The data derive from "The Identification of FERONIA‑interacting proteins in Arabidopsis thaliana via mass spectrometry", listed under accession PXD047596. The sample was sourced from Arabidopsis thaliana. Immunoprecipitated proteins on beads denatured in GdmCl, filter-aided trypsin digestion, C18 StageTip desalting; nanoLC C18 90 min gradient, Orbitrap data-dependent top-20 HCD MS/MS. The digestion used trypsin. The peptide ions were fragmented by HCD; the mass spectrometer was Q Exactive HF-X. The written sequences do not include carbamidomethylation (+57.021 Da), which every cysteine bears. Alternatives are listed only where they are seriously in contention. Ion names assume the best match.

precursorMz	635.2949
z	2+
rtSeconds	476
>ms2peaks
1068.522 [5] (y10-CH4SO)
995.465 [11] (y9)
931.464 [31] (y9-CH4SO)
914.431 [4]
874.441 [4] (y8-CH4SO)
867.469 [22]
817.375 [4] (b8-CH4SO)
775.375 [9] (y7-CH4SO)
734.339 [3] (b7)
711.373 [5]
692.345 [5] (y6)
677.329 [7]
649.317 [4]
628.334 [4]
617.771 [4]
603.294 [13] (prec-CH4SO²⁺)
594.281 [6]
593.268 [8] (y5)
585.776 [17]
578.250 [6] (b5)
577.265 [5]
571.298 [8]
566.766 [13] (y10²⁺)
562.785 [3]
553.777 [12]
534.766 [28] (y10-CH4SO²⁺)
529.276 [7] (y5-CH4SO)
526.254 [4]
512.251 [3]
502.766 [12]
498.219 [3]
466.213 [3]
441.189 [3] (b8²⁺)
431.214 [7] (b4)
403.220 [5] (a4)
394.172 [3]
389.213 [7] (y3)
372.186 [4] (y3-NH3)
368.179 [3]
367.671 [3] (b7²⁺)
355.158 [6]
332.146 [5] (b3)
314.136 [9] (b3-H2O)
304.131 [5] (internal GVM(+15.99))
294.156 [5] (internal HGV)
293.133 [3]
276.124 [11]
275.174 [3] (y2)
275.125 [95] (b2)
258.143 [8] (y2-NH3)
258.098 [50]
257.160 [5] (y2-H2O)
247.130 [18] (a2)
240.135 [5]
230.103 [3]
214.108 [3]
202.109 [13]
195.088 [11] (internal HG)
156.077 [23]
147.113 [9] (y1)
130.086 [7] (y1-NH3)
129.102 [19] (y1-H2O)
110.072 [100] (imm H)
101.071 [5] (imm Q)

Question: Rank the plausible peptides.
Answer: HHGVM(+15.99)VGM(+15.99)NQK
P(correct): 99%